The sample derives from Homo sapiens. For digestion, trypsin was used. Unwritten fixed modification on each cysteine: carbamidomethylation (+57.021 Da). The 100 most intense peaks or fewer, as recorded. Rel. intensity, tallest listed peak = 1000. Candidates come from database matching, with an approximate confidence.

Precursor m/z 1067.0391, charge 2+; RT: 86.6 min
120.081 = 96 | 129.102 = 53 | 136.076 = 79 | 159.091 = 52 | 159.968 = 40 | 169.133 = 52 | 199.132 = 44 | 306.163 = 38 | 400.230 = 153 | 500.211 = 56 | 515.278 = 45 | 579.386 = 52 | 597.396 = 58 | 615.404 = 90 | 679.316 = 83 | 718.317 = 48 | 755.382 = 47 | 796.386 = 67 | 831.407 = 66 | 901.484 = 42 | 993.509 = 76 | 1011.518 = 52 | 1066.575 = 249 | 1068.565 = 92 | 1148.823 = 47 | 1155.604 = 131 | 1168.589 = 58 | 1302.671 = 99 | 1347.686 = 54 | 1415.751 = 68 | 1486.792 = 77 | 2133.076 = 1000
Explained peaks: 400.230 (y4+), 1155.604 (y12+), 1302.671 (y13+ +F), 1415.751 (y14+ +L), 1486.792 (y15+ +A), 993.509 (y19++), 718.317 (b6+), 831.407 (b7+ +L), 2133.076 (p+), 500.211 (int(PSWE)), 120.081 (imm F), 159.091 (imm W)
Rank 1: FPSWEALFSGSEGPLKPGAR (confidence 90%)
Molecular formula: C99H145N25O28 | Mass error: -2.6 ppm | Explained intensity: 59% | From protein: Collagen alpha-1(XVIII) chain (COL18A1, P39060) | Observed mass: 2132.064 Da | Peptide ends: one end was not made by the enzyme | Order taken from the database: P2-E5, S9-K16, P17-R20